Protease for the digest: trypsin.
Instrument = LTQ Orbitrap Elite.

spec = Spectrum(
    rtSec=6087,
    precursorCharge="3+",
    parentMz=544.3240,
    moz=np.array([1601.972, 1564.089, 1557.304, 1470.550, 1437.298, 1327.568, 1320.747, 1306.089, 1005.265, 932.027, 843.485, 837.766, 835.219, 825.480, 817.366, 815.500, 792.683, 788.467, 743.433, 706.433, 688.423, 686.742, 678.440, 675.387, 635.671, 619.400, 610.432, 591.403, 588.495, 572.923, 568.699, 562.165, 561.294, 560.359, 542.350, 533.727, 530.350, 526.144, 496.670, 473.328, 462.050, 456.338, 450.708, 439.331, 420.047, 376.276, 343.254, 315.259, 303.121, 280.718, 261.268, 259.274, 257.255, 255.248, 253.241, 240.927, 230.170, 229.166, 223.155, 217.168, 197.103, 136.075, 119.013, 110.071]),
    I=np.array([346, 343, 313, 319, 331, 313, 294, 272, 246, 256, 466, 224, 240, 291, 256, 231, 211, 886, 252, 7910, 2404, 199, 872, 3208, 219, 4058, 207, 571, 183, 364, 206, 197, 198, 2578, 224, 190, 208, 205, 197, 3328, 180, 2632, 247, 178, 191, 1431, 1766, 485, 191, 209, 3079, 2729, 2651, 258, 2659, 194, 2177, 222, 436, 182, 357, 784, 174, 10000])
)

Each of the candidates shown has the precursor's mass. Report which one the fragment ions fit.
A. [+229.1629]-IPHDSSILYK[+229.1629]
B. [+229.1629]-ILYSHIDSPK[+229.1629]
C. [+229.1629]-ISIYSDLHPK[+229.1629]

Candidate B: [+229.1629]-ILYSHIDSPK[+229.1629].

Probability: 99%
Annotation:
376.276,y1
473.328,y2
560.359,y3
675.387,y4
788.467,y5
343.254,b1
456.338,b2
619.400,b3
706.433,b4
843.485,b5
542.350,y3-H2O
688.423,b4-H2O
825.480,b5-H2O
315.259,a1
591.403,a3
678.440,a4
815.500,a5
110.071,imm. H
136.075,imm. Y
230.170,cleaved tag